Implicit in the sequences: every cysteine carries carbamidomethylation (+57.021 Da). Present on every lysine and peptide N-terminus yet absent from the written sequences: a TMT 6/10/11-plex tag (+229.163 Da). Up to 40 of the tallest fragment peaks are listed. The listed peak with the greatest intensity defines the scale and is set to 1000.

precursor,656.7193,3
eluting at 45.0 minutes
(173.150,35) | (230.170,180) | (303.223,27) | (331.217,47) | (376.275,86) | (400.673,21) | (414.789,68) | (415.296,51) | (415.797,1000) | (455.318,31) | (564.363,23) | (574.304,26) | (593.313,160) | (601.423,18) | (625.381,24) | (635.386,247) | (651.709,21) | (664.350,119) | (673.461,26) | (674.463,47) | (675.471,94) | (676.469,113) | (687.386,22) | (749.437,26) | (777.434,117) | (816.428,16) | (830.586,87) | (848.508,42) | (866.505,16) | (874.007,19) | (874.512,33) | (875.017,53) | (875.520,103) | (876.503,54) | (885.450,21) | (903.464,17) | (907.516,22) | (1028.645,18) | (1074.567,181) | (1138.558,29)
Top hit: TFDAIVM(+15.99)DPKK - confident
PTMs: oxidation on M7 | Calculated monoisotopic mass: 1967.1370 Da | Explained intensity: 73% | Backbone bonds with an ion: 7 of 10 | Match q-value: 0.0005 | From protein: Protein disulfide-isomerase A4 (Pdia4, P38659) | Order taken from the database: F2-D3, M7-D8, P9-K10
Fragment matches: 376.275 y1, 830.586 y3, 415.797 y3(2+), 331.217 b1, 593.313 b3, 664.350 b4, 777.434 b5, 876.503 b6, 1138.558 b8, 1028.645 y5-CH4SO, 1074.567 b8-CH4SO, 303.223 a1, 749.437 a5, 848.508 a6, 635.386 p-CH4SO(3+), 455.318 int PK, 230.170 cleaved tag

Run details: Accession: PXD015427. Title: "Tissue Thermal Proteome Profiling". Taxonomy: Rattus norvegicus. Heated tissue or blood lysates processed with modified SP3, trypsin digestion, TMT10 labelling; shotgun LC-MS/MS on Q Exactive and Orbitrap Fusion Lumos. The peptides come from proteins digested with trypsin. The spectra were recorded with HCD fragmentation.